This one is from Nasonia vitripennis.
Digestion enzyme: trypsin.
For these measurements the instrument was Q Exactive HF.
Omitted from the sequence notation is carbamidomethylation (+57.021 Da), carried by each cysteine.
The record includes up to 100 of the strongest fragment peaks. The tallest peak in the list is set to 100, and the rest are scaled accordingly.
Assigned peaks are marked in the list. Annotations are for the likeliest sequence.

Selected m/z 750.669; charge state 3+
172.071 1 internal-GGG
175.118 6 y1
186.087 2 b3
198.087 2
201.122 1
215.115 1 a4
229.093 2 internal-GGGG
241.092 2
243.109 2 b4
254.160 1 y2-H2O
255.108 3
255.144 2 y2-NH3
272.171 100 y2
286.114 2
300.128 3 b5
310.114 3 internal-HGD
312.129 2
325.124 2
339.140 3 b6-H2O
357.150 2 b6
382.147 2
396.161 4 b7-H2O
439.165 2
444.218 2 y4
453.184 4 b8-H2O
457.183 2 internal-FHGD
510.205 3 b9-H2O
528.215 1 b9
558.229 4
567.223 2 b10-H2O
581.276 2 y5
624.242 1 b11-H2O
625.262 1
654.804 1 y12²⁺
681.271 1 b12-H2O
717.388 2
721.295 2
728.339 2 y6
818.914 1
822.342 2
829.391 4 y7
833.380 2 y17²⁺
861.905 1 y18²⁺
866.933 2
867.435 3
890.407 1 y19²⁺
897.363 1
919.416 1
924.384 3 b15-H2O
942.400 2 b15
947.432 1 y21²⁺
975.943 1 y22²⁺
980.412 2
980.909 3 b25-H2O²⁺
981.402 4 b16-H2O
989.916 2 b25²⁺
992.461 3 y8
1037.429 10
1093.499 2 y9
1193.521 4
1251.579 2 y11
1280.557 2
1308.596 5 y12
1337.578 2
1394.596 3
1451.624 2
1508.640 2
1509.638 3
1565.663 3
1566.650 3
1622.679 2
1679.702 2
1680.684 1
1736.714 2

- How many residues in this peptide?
  Its length is 27 residues.

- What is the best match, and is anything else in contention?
  GGAGGGGGGGGGSGVGGTTYTFHGDPR
Confidence in the match: 99%

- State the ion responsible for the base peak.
  The ion observed at m/z 272.171 is y2. It represents the last 2 residues (PR), charge 1+.